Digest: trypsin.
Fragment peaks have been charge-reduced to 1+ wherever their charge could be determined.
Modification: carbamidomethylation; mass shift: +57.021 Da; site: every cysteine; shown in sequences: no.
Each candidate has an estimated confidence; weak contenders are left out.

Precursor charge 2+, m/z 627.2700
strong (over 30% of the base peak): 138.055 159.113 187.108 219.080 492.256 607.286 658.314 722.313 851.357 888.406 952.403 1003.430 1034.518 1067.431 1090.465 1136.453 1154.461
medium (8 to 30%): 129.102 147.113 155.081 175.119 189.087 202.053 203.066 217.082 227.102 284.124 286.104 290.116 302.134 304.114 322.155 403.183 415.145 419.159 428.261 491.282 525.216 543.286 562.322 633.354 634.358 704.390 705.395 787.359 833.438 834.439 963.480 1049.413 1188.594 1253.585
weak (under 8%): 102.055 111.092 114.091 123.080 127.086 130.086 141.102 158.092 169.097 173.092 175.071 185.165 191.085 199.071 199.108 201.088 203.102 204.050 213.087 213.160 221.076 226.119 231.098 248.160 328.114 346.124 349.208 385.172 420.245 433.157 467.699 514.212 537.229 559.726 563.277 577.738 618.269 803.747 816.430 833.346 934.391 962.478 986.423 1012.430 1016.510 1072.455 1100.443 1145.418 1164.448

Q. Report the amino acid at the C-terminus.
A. Arginine (R).

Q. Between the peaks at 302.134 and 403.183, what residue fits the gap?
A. A difference of 101.049 is observed; it matches threonine (T), residue mass 101.048.

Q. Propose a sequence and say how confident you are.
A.
  VSDTEDDGIM[+15.9949]R, confident

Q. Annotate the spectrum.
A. immonium E 102.055; y1-NH3 158.092; a2 159.113; b2-H2O 169.097; SD-CO internal 175.071; y1 175.119; b2 187.108; DT-CO internal 189.087; DT-H2O internal 199.071; SD internal 203.066; TE-CO internal 203.102; TE-H2O internal 213.087; DT internal 217.082; TE internal 231.098; b3-H2O 284.124; SDT-H2O internal 286.104; b3 302.134; SDT internal 304.114; y2 322.155; DTE-H2O internal 328.114; DTE internal 346.124; b4-H2O 385.172; b4 403.183; y4-CH4SO 428.261; SDTE internal 433.157; y8-H2O²⁺ 467.699; y4 492.256; b5-H2O 514.212; y9-H2O²⁺ 525.216; y5-CH4SO 543.286; y10²⁺ 577.738; y5 607.286; p-H2O²⁺ 618.269; y6-CH4SO 658.314; y6 722.313; y7-CH4SO 787.359; y7-H2O 833.346; y7 851.357; y8-CH4SO 888.406; y8-H2O 934.391; y8 952.403; y9-CH4SO 1003.430; y9-H2O 1049.413; y9 1067.431; y10-CH4SO 1090.465; y10-H2O 1136.453; y10 1154.461

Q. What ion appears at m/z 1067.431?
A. mz=1067.431; ion=y9; description=the last 9 residues (DTEDDGIMR), charge 1+